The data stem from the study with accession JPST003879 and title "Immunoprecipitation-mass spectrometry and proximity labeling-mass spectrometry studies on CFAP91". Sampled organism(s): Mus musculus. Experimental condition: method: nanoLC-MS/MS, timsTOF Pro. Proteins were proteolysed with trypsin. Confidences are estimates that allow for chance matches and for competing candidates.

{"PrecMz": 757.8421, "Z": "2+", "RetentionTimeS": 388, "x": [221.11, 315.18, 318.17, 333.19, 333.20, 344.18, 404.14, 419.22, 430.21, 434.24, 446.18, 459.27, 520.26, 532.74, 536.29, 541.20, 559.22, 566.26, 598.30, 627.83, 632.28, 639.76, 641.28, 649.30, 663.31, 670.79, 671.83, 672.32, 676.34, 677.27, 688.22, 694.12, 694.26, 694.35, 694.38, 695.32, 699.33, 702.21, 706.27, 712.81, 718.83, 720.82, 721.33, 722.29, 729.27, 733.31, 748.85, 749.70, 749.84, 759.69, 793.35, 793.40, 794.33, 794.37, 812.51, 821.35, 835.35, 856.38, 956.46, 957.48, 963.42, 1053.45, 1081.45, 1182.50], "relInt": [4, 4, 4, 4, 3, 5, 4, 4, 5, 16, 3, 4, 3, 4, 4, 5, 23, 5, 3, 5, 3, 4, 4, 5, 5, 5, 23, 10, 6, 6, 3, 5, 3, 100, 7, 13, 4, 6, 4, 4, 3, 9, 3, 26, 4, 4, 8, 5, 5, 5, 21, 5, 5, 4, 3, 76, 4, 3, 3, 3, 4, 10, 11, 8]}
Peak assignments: 694.35 (y6), 793.40 (y7 +V), 956.46 (y8 +Y), 671.83 (y11²⁺ +RDD), 559.22 (b4), 722.29 (b5 +Y), 821.35 (b6 +V), 1081.45 (b8 +PY), 1182.50 (b9 +T), 676.34 (y6-H2O), 663.31 (y11-NH3²⁺), 541.20 (b4-H2O), 793.35 (a6), 748.85 (precursor-H2O²⁺)
Suggested sequence: [Carbamidomethyl]-DRDDYVPYTGEK
Reliability: low
Other contenders: D[Carbamidomethyl]RDDYVPYTGEK (very low); DRD[Carbamidomethyl]DYVPYTGEK (very low); DRDD[Carbamidomethyl]YVPYTGEK (very low)
Protein: Tropomodulin-3 (Tmod3, Q9JHJ0) | Taxon: Mus musculus | Observed mass: 1513.670 Da